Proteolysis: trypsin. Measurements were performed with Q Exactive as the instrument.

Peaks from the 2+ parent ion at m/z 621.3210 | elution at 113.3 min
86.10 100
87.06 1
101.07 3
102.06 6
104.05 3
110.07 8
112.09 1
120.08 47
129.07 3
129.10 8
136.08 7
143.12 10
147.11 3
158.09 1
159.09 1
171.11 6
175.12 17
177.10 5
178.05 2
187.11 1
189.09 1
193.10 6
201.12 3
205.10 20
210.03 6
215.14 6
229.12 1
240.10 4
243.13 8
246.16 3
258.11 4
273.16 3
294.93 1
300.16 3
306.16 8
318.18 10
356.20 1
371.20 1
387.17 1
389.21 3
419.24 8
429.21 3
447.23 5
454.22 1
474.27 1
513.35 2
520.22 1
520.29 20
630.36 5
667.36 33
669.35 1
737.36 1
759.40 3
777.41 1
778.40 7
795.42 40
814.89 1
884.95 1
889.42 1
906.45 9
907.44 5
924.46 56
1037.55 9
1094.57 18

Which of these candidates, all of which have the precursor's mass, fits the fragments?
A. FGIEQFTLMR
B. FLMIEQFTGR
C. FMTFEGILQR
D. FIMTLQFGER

A
b and y ions matched in the spectrum: 12 for A, 3 for B, 2 for C and 2 for D.

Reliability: 0.99
Assigned peaks: L/I immonium (86.10), Q immonium (101.07), E immonium (102.06), M immonium (104.05), R-NH3 immonium (112.09), F immonium (120.08), internal GI-CO (143.12), y1-NH3 (158.09), internal GI (171.11), y1 (175.12), a2 (177.10), b2 (205.10), internal TL (215.14), internal EQ-H2O (240.10), internal IE (243.13), internal EQ (258.11), internal GIE (300.16), y2 (306.16), b3 (318.18), internal IEQ (371.20), y6-H2O(2+) (389.21), y3 (419.24), b4-H2O (429.21), b4 (447.23), y7-NH3(2+) (454.22), y4 (520.29), y5 (667.36), y6-H2O (777.41), y6-NH3 (778.40), y6 (795.42), y7-H2O (906.45), y7-NH3 (907.44), y7 (924.46), y8 (1037.55), y9 (1094.57)